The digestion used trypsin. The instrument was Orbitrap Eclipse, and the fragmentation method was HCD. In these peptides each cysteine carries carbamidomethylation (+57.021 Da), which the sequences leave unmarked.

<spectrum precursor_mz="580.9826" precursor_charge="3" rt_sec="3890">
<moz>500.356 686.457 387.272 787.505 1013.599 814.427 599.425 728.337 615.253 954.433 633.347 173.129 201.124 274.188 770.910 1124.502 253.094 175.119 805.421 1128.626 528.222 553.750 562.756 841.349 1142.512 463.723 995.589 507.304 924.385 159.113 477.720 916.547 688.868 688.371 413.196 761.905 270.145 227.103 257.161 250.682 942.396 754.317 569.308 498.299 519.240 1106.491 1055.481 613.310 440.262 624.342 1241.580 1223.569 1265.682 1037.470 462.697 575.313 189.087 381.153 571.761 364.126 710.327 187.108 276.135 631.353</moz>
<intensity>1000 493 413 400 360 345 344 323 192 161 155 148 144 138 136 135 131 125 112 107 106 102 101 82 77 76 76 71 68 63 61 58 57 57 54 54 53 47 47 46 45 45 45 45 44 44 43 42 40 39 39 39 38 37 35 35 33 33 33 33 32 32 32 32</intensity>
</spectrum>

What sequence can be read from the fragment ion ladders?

With a charge of 3+, the precursor at m/z 580.9826 amounts to 1739.926 Da as a neutral molecule.

y ladder, starting at 19.018 for water plus a proton, read from the C-terminus:
y1 175.119: +156.101 = R
y2 274.188: +99.069 = V
y3 387.272: +113.084 = L/I
y4 500.356: +113.084 = L/I
y5 599.425: +99.069 = V
y6 686.457: +87.032 = S
y7 787.505: +101.048 = T
y8 916.547: +129.042 = E
y9 1013.599: +97.052 = P
y10 1128.626: +115.027 = D
y11 1265.682: +137.056 = H
Intact peptide (MH+) less the final y ion: 475.25 = a gap that this step does not resolve

The b series is read from the N-terminus and starts from a proton (1.007):
b2 201.124: +200.117 = possibly L/I + S, or T + V
b 613.310: +412.186 = a gap that this step does not resolve
b 728.337: +115.027 = D
b 954.433: +226.096 = possibly E + P
b 1055.481: +101.048 = T
b 1142.512: +87.031 = S
b 1241.580: +99.068 = V

Between the cleavages of b 201.124 and y 1265.682, by the precursor mass: 275.13 = possibly F + Q, or K + M(+15.99)

Partial sequence: [200.117][275.13]HDPETSVLLVR. I and L are not distinguished.

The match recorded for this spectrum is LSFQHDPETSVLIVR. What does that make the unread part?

200.117 Da is LS, whose residues add up to 200.116.
275.13 Da is FQ, whose residues add up to 275.127.
Its calculated mass is 1739.921 Da, and the precursor gives 1739.926.

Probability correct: 99%
Fragment annotation: int. SV-CO = 159.11; a2 = 173.13; y1 = 175.12; int. SV = 187.11; int. TS = 189.09; b2 = 201.12; int. PE = 227.10; y4 2+ = 250.68; int. HD = 253.09; y2-NH3 = 257.16; y2 = 274.19; int. FQ = 276.14; int. QHD = 381.15; y3 = 387.27; b7 2+ = 413.20; b8 2+ = 477.72; y9-H2O 2+ = 498.30; y4 = 500.36; y9 2+ = 507.30; b9-H2O 2+ = 519.24; int. FQHD = 528.22; b10-H2O 2+ = 562.76; b10 2+ = 571.76; y5 = 599.43; b5 = 613.31; y11-H2O 2+ = 624.34; y11 2+ = 633.35; y6 = 686.46; y12-H2O 2+ = 688.37; y12-NH3 2+ = 688.87; b6-H2O = 710.33; b6 = 728.34; y13-H2O 2+ = 761.91; y13 2+ = 770.91; y7 = 787.51; y14-H2O 2+ = 805.42; y14 2+ = 814.43; y8 = 916.55; b8 = 954.43; y9-H2O = 995.59; y9 = 1013.60; b9-H2O = 1037.47; b9 = 1055.48; b10-H2O = 1124.50; y10 = 1128.63; b10 = 1142.51; b11-H2O = 1223.57; b11 = 1241.58; y11 = 1265.68